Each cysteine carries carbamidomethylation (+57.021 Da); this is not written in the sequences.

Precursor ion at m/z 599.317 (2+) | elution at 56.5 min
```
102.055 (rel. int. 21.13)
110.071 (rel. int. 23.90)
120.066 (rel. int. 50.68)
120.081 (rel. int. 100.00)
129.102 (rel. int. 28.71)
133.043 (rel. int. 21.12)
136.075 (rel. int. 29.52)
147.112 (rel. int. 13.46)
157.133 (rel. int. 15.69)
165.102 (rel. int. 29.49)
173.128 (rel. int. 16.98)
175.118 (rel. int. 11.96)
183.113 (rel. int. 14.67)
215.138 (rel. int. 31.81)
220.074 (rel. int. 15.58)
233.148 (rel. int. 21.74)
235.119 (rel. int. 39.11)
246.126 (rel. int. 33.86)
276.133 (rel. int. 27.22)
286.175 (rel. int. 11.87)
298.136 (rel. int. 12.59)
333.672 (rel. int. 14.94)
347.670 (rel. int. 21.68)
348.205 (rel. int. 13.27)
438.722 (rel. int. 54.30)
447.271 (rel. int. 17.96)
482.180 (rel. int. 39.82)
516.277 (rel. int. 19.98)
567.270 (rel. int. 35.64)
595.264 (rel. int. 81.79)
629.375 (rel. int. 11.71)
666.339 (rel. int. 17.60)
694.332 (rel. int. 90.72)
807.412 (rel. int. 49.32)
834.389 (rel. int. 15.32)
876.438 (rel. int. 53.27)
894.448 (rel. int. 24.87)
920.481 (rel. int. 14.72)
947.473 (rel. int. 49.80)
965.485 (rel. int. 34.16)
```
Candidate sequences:
- CSPHLVLSALT | 99%
Explained intensity: 68%
Bonds covered: 7 of 10
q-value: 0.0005
Precursor neutral mass: 1196.619 Da
Fragment ions: 694.332 b6; 595.264 b5; 438.722 b8-H2O++; 876.438 b8-H2O; 120.066 y1; 947.473 b9-H2O; 807.412 b7; 482.180 b4; 235.119 PH internal; 567.270 a5; 965.485 b9; 215.138 y2-H2O; 894.448 b8; 110.071 immonium H; 233.148 y2; 347.670 b6++; 102.055 y1-H2O; 133.043 a1; 447.271 PHLV internal; 666.339 a6; 220.074 a2; 348.205 PHL internal; 298.136 b5++; 286.175 y3-H2O

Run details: Species in the dataset: Mycobacterium tuberculosis and Homo sapiens. Sample details: extract: FASP tryptic digest. The protease here was trypsin. Spectra from Q Exactive, fragmentation method HCD.